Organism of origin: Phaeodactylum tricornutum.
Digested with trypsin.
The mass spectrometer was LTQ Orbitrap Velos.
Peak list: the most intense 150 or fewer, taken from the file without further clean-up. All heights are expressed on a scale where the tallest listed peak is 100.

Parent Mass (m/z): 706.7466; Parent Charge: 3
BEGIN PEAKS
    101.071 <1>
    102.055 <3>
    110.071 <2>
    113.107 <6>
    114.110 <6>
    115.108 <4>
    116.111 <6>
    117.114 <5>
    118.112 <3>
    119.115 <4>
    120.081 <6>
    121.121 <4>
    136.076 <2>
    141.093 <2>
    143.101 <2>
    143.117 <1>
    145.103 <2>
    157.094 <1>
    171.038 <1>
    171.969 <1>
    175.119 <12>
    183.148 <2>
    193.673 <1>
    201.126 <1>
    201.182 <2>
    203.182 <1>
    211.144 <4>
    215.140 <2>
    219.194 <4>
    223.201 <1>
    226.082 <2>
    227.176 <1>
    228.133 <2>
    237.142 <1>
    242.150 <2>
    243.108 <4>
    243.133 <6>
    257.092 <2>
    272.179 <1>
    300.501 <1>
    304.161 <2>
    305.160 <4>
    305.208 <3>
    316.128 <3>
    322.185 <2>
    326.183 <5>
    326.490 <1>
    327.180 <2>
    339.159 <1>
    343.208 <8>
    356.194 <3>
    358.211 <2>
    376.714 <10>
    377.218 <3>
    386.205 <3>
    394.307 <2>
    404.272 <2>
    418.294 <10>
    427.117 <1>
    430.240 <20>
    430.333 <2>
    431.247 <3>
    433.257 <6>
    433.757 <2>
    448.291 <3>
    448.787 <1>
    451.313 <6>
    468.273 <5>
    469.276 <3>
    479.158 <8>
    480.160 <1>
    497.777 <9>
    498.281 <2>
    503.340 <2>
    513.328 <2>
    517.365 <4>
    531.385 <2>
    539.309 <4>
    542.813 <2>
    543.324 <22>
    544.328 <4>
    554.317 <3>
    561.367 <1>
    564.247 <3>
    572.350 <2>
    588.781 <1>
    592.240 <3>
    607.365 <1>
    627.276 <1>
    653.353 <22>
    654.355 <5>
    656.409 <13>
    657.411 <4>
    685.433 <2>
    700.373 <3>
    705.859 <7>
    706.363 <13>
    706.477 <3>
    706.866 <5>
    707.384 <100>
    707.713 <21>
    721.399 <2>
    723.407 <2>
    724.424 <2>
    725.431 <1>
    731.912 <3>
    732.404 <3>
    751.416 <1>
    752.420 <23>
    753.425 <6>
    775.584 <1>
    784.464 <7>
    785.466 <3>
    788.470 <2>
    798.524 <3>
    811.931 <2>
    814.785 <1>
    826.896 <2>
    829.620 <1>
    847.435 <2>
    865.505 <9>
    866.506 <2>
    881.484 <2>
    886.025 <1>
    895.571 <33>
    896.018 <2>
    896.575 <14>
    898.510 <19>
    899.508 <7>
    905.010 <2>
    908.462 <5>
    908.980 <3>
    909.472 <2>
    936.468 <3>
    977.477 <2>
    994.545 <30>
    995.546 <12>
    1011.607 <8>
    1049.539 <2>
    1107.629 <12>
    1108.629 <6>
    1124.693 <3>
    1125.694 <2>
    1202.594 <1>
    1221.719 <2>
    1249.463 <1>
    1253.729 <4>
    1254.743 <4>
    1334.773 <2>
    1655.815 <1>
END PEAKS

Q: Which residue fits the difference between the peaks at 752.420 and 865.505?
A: gap=113.085; residue=leucine or isoleucine (L/I); residue mass=113.084

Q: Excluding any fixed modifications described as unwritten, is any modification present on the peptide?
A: Yes. Reportable: an iTRAQ 8-plex tag on the N-terminus.

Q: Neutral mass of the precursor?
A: 2117.218 Da = 3 × (m/z − 1.00728).

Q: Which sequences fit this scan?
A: (itraq8)-YANVLELLNQLISPAR
Estimated confidence: firm, 99%

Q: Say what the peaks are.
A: immonium Q = 101.071 | immonium E = 102.055 | reporter ion = 113.107 | reporter ion = 114.110 | reporter ion = 115.108 | reporter ion = 116.111 | reporter ion = 117.114 | reporter ion = 118.112 | reporter ion = 119.115 | reporter ion = 121.121 | immonium Y = 136.076 | y1 = 175.119 | internal-LE-CO = 215.140 | internal-LL = 227.176 | internal-LN = 228.133 | internal-QL = 242.150 | internal-NQ = 243.108 | internal-LE = 243.133 | y3-NH3 = 326.183 | y3 = 343.208 | internal-LNQ = 356.194 | y4 = 430.240 | y4 13C = 431.247 | b1 = 468.273 | internal-LLNQ = 469.276 | y9-NH3++ = 497.777 | y9-NH3++ 13C = 498.281 | b2 = 539.309 | y5 = 543.324 | y5 13C = 544.328 | b3 = 653.353 | b3 13C = 654.355 | y6 = 656.409 | y6 13C = 657.411 | y13-H2O++ = 724.424 | b4 = 752.420 | b4 13C = 753.425 | y7 = 784.464 | y7 13C = 785.466 | b5 = 865.505 | b5 13C = 866.506 | y8-NH3 = 881.484 | y8 = 898.510 | y8 13C = 899.508 | b6 = 994.545 | b6 13C = 995.546 | y9 = 1011.607 | b7 = 1107.629 | b7 13C = 1108.629 | y10 = 1124.693 | y10 13C = 1125.694 | y11 = 1253.729 | y11 13C = 1254.743 | b9 = 1334.773

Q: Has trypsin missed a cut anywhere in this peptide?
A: Zero missed sites.

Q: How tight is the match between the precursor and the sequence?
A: Compared with the calculated m/z (706.7457), the error amounts to +1.3 ppm.

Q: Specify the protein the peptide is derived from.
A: Nuclear pore protein (PHATRDRAFT_47393, B7G383), residues 646 to 661.

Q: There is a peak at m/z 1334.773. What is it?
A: It is b9 at m/z 1334.773: the first 9 residues (YANVLELLN), charge 1+.